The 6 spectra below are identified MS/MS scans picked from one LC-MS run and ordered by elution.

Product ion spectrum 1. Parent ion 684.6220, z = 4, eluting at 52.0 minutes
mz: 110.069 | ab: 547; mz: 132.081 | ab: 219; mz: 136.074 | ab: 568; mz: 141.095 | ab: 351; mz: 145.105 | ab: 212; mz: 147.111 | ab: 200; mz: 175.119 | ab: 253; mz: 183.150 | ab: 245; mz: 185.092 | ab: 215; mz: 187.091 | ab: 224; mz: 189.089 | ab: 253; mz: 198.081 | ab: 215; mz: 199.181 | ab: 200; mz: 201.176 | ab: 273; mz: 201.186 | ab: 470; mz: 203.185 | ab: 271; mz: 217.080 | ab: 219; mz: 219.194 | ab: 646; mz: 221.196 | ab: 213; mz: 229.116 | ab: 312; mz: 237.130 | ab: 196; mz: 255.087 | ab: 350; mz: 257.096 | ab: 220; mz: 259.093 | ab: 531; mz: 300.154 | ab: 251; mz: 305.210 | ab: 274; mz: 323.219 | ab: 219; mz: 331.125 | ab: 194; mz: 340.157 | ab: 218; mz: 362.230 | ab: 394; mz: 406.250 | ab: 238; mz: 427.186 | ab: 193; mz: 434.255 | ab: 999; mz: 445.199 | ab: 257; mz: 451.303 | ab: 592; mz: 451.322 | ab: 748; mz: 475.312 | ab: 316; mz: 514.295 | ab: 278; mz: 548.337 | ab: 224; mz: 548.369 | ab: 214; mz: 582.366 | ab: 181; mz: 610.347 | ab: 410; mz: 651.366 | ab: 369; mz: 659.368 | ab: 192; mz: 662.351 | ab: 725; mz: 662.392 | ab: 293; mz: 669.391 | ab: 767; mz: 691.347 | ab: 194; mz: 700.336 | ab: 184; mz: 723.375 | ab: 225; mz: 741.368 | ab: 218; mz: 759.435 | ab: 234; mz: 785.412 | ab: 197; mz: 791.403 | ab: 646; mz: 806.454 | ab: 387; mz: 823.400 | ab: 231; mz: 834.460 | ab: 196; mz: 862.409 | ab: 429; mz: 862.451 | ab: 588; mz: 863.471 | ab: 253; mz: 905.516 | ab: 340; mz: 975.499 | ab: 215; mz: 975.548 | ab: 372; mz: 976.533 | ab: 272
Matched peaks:
451.322  y(1)
582.366  y(2)
669.391  y(3)
806.454  y(4)
905.516  y(5)
659.368  y(9) 2+
434.255  b(1)
791.403  b(4)
862.451  b(5)
975.548  b(6)
300.154  internal DIA
331.125  internal NSE
110.069  immonium H
Peptide: (itraq8)-EIDEALLNSEIDIAVHSMK(itraq8) (near certain)
Calculated monoisotopic mass: 2734.4673 Da

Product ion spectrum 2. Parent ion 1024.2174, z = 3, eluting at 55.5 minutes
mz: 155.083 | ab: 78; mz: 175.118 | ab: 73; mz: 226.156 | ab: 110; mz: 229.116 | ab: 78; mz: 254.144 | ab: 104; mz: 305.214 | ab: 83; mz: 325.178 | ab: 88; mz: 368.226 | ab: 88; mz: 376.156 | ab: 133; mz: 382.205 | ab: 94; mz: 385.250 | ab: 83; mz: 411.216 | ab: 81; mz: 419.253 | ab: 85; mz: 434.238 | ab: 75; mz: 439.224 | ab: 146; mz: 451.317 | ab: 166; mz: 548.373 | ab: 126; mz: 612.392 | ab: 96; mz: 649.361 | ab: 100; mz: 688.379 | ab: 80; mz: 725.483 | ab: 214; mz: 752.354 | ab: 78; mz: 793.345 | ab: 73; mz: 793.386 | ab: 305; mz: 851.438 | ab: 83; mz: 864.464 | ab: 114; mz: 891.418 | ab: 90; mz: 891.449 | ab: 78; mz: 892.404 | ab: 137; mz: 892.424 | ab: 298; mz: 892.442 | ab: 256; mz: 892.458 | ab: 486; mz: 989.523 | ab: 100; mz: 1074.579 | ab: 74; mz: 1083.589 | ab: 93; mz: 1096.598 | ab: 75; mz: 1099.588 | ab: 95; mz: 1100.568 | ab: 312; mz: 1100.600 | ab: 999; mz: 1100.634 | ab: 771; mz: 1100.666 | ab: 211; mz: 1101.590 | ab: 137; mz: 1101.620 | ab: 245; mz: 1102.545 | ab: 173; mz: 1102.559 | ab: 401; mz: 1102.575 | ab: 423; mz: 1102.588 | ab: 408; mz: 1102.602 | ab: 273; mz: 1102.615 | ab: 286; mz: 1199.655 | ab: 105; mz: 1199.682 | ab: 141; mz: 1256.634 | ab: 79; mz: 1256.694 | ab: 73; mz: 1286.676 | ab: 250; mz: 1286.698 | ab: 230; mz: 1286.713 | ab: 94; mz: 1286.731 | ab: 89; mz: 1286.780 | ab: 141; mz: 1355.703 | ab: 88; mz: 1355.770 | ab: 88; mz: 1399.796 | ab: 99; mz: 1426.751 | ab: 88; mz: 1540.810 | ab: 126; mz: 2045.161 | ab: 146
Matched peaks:
175.118  y(1)
385.250  y(3)
612.392  y(6)
1100.600  y(10)
1199.682  y(11)
1286.713  y(12)
1399.796  y(13)
419.253  b(1)
793.386  b(4)
892.458  b(5)
1102.588  b(7)
1199.655  b(8)
1355.703  b(10)
1426.751  b(11)
1540.810  b(13)
368.226  y(3)-NH3
1083.589  y(10)-NH3
305.214  intact tag
Peptide: (itraq8)-NMQDVPLPGVAGGMLSVPYDIGGLPIR (near certain)
Calculated monoisotopic mass: 3069.6298 Da

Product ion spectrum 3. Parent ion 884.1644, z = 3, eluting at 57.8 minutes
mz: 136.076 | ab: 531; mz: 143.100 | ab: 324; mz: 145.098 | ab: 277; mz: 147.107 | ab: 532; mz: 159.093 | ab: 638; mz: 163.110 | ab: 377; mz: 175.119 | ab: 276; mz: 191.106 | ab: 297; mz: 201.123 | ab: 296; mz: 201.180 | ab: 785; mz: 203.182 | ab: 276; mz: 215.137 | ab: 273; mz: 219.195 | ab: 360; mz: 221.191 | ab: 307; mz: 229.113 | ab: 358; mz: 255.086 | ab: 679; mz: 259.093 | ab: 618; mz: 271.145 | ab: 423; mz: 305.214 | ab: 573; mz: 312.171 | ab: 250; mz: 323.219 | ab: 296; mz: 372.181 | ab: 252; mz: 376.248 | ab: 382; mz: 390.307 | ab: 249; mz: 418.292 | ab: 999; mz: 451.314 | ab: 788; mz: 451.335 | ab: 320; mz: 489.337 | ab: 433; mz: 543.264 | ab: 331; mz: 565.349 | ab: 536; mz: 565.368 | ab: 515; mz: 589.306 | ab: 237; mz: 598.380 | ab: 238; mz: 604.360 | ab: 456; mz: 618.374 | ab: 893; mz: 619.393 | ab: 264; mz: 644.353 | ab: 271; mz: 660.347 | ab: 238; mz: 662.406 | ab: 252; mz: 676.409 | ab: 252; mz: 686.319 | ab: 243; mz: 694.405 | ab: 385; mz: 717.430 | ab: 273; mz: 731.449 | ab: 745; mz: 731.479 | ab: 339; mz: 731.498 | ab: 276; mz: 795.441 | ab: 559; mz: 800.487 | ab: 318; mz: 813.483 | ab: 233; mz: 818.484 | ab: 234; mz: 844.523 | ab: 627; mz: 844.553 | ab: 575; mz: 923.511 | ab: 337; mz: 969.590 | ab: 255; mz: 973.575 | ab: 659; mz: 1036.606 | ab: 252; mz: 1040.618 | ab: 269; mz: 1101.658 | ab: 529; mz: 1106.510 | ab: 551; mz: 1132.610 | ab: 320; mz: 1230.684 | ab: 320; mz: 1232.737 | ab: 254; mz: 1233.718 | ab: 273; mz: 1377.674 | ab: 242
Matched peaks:
451.314  y(1)
565.368  y(3)
694.405  y(4)
795.441  y(5)
923.511  y(6)
1036.606  y(7)
418.292  b(1)
489.337  b(2)
618.374  b(3)
731.449  b(4)
844.553  b(5)
973.575  b(6)
1101.658  b(7)
1230.684  b(8)
390.307  a(1)
305.214  intact tag
Peptide: (itraq8)-LAELLEQEGVDIIQTEGGK(itraq8) (near certain)
Calculated monoisotopic mass: 2649.4686 Da

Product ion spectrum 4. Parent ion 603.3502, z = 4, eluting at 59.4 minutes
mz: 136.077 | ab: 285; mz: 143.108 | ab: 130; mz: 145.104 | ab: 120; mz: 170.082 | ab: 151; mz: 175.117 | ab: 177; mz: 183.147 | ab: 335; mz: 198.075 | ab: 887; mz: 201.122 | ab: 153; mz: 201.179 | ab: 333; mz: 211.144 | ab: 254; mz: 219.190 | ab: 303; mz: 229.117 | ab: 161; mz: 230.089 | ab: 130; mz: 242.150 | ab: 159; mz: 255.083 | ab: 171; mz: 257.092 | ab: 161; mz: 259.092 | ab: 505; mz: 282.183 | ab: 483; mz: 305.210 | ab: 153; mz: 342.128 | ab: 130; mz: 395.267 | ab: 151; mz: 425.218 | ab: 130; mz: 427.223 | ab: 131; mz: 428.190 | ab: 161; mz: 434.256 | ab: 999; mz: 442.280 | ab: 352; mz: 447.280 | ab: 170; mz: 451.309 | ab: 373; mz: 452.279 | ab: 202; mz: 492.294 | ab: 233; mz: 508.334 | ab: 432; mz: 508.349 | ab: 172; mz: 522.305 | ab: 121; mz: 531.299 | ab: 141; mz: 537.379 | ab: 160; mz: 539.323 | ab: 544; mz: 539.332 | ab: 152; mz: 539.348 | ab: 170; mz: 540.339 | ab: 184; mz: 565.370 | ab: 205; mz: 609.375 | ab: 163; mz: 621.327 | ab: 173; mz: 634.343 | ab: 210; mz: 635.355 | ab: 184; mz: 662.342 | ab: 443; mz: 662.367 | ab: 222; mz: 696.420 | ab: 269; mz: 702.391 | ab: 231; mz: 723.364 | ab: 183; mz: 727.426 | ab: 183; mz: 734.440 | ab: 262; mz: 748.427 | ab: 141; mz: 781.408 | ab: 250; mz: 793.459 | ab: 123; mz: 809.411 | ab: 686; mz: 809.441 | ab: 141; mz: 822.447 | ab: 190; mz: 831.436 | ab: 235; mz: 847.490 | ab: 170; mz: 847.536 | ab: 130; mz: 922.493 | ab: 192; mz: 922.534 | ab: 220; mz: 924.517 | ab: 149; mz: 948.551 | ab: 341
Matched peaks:
451.309  y(1)
508.334  y(2)
609.375  y(3)
696.420  y(4)
924.517  y(6)
434.256  b(1)
531.299  b(2)
662.342  b(3)
809.411  b(4)
922.493  b(5)
634.343  a(3)
781.408  a(4)
242.150  internal ALG
452.279  internal PIALG
305.210  intact tag
Peptide: (itraq8)-EPMFIPIALGLLDSTGK(itraq8) (near certain)
Calculated monoisotopic mass: 2409.3803 Da

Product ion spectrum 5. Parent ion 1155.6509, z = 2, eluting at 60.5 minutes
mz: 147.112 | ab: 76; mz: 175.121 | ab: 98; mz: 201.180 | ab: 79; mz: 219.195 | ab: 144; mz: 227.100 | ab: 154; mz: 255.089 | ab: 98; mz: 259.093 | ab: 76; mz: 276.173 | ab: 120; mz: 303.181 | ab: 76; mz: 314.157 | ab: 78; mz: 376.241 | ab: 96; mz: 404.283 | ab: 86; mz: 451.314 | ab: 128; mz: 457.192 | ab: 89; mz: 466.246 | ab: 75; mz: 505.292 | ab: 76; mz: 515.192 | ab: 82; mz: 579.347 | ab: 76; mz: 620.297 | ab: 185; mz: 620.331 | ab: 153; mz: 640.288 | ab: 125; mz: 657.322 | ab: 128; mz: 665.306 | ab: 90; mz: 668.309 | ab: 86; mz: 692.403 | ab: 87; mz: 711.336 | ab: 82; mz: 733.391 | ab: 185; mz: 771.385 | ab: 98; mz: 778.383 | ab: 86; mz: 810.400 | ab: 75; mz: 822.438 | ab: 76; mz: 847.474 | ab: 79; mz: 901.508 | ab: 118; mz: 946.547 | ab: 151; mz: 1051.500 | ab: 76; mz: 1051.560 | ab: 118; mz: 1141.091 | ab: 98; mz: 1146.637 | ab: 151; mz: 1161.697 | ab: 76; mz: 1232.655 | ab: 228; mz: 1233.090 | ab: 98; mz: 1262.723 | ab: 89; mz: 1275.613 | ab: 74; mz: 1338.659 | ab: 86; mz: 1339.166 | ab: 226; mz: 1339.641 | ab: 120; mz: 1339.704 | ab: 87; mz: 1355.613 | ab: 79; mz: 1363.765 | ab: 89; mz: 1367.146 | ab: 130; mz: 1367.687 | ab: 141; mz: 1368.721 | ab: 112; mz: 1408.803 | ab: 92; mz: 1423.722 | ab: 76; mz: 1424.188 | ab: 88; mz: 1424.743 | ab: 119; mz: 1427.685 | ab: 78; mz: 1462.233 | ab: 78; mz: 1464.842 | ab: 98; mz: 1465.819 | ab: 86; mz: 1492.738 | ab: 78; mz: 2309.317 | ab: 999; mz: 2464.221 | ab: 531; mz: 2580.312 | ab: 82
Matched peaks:
175.121  y(1)
466.246  y(3)
692.403  y(5)
1262.723  y(10)
1363.765  y(11)
1464.842  y(12)
505.292  b(2)
620.331  b(3)
733.391  b(4)
1161.697  b(8)
1146.637  parent-H2O 2+
Peptide: (itraq8)-AEDILTTLQSLELIQYR (very likely)
Calculated monoisotopic mass: 2309.2785 Da

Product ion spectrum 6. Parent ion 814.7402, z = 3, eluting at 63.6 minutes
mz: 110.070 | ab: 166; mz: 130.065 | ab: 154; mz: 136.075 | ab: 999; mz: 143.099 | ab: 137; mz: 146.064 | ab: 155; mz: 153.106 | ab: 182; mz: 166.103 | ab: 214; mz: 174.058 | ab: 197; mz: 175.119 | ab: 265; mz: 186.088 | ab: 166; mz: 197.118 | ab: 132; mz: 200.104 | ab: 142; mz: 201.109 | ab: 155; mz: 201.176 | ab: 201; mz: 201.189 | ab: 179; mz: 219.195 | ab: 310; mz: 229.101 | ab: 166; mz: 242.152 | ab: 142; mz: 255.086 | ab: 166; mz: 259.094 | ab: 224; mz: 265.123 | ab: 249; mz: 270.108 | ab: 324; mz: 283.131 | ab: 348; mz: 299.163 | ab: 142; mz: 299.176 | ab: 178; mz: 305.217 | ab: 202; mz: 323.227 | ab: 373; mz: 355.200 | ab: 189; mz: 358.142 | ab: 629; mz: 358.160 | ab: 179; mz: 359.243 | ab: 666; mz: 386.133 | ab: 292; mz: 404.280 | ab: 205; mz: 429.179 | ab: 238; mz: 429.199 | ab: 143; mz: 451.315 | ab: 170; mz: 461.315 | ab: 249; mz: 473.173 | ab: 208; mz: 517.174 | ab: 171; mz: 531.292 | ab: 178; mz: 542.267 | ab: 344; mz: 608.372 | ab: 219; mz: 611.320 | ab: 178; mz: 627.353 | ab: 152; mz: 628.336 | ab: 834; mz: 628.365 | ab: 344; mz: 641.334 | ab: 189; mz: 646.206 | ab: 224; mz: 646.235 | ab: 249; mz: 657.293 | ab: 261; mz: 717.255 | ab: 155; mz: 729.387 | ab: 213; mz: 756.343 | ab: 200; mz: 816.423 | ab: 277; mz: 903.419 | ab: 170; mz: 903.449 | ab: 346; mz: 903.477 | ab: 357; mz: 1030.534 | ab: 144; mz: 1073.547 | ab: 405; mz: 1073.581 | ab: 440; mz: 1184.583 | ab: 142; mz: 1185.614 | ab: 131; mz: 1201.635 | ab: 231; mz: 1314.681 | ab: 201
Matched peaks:
175.119  y(1)
359.243  y(3)
531.292  y(5)
628.336  y(6)
729.387  y(7)
816.423  y(8)
903.449  y(9)
1073.547  y(11)
1201.635  y(12)
1314.681  y(13)
174.058  b(1)
386.133  b(3)
517.174  b(4)
717.255  b(6)
611.320  y(6)-NH3
1184.583  y(12)-NH3
146.064  a(1)
358.142  a(3)
270.108  internal PGD
429.179  internal PMEA
641.334  internal PMEALV
Peptide: (ac)-MDPMEALVAQIQGLSSTPGDIAR (near certain)
Calculated monoisotopic mass: 2441.1930 Da

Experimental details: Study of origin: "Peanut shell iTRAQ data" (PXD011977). The sample material stems from Arachis hypogaea. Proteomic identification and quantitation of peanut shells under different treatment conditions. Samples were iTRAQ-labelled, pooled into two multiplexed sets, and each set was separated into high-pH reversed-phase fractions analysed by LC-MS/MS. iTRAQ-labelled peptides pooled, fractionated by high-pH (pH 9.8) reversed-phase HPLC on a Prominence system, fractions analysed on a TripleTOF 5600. Experimental condition: run type: fraction series; material: shell; extract: high-pH reversed-phase peptide fraction; itraq channels: mixed treatment conditions. Protease used: trypsin. Note that the instrument was TripleTOF 5600.